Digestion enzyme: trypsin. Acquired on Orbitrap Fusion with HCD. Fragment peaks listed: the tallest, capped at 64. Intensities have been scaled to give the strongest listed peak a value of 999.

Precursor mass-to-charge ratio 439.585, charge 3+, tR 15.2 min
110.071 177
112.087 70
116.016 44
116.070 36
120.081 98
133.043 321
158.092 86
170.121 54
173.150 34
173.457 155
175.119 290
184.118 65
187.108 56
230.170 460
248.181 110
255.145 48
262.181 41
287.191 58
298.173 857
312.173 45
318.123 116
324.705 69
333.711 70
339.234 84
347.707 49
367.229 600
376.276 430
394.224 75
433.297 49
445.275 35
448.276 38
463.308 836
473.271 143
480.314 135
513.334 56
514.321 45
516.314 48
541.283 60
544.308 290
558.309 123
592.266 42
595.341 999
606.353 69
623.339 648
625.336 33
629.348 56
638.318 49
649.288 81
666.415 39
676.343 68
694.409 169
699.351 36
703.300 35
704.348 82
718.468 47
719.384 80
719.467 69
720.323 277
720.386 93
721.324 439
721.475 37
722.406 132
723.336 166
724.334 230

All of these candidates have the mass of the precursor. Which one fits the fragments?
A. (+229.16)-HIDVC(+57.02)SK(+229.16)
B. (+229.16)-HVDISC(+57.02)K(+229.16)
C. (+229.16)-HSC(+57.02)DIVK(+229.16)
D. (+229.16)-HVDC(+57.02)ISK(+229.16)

(+229.16)-HIDVC(+57.02)SK(+229.16), option A. In terms of matched b and y ions, the counts are 12 for A, 7 for B, 3 for C and 4 for D.

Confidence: secure
What each peak is: 110.071 = immonium H | 133.043 = immonium C(cam) | 184.118 = b(1)^2 | 230.170 = tag ion | 298.173 = b(3)^2 | 312.173 = y(3)^2 | 339.234 = a(1) | 347.707 = b(4)^2 | 367.229 = b(1) | 376.276 = y(1) | 463.308 = y(2) | 480.314 = b(2) | 595.341 = b(3) | 623.339 = y(3) | 666.415 = a(4) | 694.409 = b(4) | 722.406 = y(4)